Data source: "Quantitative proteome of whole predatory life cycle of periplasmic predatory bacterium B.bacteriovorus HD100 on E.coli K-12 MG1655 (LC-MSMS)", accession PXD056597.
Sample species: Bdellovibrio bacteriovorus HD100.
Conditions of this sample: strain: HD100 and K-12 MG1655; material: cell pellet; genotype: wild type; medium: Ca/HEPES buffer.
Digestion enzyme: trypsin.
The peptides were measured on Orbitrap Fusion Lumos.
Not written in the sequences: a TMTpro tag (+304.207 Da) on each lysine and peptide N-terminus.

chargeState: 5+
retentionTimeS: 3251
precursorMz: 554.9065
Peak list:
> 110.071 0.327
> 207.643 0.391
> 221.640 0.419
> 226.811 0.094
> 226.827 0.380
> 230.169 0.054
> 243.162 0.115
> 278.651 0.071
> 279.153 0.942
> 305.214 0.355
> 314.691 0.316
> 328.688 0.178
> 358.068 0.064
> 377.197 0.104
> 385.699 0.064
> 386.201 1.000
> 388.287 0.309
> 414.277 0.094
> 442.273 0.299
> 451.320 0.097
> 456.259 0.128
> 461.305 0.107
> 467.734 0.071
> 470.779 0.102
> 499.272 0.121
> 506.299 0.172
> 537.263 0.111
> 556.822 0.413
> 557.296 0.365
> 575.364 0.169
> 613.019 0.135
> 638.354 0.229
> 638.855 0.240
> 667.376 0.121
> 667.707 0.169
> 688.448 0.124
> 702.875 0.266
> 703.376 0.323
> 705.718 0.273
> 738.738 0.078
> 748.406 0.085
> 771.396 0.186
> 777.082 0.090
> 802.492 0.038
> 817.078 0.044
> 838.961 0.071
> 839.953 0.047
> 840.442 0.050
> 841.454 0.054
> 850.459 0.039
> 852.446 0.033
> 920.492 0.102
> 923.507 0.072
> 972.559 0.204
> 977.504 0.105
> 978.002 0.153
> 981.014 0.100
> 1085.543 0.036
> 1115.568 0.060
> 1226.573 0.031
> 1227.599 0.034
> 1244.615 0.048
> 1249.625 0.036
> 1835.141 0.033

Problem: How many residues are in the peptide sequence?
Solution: The peptide is 15 residues long.

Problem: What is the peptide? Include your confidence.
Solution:
1. HDVDYKEYTAGEFKR [very high, 99%]

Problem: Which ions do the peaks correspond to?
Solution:
y5++	470.779
y6++	506.299
y7++	556.822
y8++	638.354
y9++	702.875
y10+++	613.019
y11+++	667.376
y12+++	705.718
y13+++	738.738
y14+++	777.082
b1	442.273
b1++	221.640
b2	557.296
b2++	279.153
b3++	328.688
b4	771.396
b4++	386.201
b5++	467.734
b6+++	456.259
b7++	748.406
b7+++	499.272
b4-H2O++	377.197
a1	414.277
internal DYKE	840.442
imm. H	110.071
tag ion	305.214
y8++ isotope	638.855
y11+++ isotope	667.707
y9++ isotope	703.376

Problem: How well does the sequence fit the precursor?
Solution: Using the theoretical m/z of 554.9054, one obtains an error of +1.9 ppm.

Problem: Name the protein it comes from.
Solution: SohB protein, peptidase U7 family (sohB, Q6ML34), residues 206 to 220.

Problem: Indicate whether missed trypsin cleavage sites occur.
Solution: Count: 2. Location: after K6 and K14.